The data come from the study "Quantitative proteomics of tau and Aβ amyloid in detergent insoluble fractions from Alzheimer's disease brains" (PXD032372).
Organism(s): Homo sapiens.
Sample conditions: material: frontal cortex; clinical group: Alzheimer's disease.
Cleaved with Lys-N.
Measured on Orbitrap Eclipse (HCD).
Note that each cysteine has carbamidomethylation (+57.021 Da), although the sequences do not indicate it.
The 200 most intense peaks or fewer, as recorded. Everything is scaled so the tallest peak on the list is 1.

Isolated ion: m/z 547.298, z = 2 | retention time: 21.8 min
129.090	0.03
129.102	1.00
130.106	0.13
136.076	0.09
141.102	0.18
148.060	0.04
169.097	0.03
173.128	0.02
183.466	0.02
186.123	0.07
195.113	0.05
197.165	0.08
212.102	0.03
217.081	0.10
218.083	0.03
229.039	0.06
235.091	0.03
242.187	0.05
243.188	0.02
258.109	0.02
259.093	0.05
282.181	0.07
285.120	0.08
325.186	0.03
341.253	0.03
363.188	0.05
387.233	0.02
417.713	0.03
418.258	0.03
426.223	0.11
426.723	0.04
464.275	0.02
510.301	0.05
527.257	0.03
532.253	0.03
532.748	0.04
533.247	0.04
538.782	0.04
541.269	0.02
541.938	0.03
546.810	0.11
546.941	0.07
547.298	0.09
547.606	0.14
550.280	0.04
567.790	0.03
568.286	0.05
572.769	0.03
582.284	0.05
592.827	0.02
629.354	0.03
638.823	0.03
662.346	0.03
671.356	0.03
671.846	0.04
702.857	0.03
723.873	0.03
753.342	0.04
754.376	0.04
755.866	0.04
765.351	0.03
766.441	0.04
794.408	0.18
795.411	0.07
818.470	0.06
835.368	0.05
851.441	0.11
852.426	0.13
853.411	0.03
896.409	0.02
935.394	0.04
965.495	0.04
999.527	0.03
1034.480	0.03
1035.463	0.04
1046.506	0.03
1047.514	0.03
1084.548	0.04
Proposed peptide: KIVKDAYQE - very likely, 95%
Modifications: none
Calculated monoisotopic mass: 1092.5815 Da
Matched intensity: 11%
Backbone bonds with an ion: 5 of 8
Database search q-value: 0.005
Source protein: NADP-dependent malic enzyme (ME1, P48163)
Position in protein: 516-524
Order not shown by the fragments: K4-Y7
Ions assigned:
* 148.060 = y_1
* 753.342 = y_6
* 965.495 = y_8
* 242.187 = b_2
* 341.253 = b_3
* 818.470 = b_7
* 258.109 = y_2-H2O
* 259.093 = y_2-NH3
* 538.782 = precursor-NH3++
* 547.298 = precursor++
* 136.076 = imm(Y)